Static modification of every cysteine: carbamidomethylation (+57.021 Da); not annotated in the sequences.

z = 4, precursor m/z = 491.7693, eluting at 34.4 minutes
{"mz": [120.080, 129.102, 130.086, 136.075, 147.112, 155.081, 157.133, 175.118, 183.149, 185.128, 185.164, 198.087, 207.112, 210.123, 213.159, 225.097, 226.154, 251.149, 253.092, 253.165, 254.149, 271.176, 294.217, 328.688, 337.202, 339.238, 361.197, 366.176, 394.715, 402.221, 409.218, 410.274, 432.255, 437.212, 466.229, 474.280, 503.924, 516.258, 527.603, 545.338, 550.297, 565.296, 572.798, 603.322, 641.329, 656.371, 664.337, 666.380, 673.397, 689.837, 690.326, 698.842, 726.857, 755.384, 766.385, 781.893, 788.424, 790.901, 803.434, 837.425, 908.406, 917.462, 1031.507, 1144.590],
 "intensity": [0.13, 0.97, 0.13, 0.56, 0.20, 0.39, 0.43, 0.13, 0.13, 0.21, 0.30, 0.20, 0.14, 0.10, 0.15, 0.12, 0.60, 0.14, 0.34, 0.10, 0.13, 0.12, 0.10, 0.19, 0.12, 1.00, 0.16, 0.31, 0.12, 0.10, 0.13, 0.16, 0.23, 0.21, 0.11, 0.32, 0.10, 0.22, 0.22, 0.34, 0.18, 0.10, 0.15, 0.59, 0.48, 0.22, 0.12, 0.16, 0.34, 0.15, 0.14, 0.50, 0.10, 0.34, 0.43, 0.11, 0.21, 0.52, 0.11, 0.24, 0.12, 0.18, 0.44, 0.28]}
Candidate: [+43.0058]-KVLAIDHLNEDQLREK (confidence 0.99)
Modifications: carbamylation on the N-terminus
Monoisotopic mass: 1963.0487 Da
Matched intensity: 62%
Observed mass: 1963.048 Da
Peak labels: 129.10 -> y(1)-H2O, 130.09 -> y(1)-NH3, 147.11 -> y(1), 157.13 -> int. LA-CO, 185.13 -> int. LA, 185.16 -> int. VL-CO, 213.16 -> int. VL, 225.10 -> int. DH-CO, 251.15 -> int. HL, 253.09 -> int. DH, 253.17 -> b(2)-H2O, 254.15 -> b(2)-NH3, 271.18 -> b(2), 328.69 -> y(5)-NH3++, 337.20 -> y(5)++, 366.18 -> int. IDH, 394.72 -> y(6)++, 402.22 -> b(7)-NH3++, 432.26 -> y(3), 437.21 -> int. AIDH, 466.23 -> y(11)+++, 503.92 -> y(12)+++, 516.26 -> y(8)++, 527.60 -> y(13)+++, 545.34 -> y(4), 565.30 -> y(14)+++, 572.80 -> y(9)++, 641.33 -> y(10)++, 656.37 -> y(5)-NH3, 666.38 -> b(6)-NH3, 673.40 -> y(5), 689.84 -> y(11)-H2O++, 690.33 -> y(11)-NH3++, 698.84 -> y(11)++, 755.38 -> y(12)++, 781.89 -> y(13)-H2O++, 788.42 -> y(6), 790.90 -> y(13)++, 803.43 -> b(7)-NH3, 917.46 -> y(7), 1031.51 -> y(8), 1144.59 -> y(9)

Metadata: Taxon: Homo sapiens. Sample conditions: clinical group: histologically normal; time: fetal; material: heart; extract: basic reversed-phase peptide fractionation; method: basic reversed-phase fractionation, LTQ Orbitrap Elite; fraction: 17. Protease used: trypsin. Acquired with HCD fragmentation.